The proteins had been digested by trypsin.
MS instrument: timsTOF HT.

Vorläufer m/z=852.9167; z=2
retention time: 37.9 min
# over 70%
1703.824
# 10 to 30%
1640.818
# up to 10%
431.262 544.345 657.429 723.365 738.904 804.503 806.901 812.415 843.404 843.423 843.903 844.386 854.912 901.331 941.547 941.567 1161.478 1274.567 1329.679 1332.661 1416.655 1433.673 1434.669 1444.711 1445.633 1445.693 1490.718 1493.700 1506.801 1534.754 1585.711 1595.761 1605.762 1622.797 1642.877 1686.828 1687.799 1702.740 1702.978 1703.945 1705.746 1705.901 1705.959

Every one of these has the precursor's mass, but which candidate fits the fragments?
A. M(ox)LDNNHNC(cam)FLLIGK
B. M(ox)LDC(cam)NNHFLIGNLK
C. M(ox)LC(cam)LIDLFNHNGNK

B; M(ox)LDC(cam)NNHFLIGNLK.

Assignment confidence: near certain
Ion assignments: y4 at 431.26 | y5 at 544.35 | y6 at 657.43 | y7 at 804.50 | prec-H2O²⁺ at 843.90 | b7 at 901.33 | y8 at 941.55 | b9 at 1161.48 | b10 at 1274.57 | y11 at 1329.68 | y12 at 1444.71 | b12 at 1445.63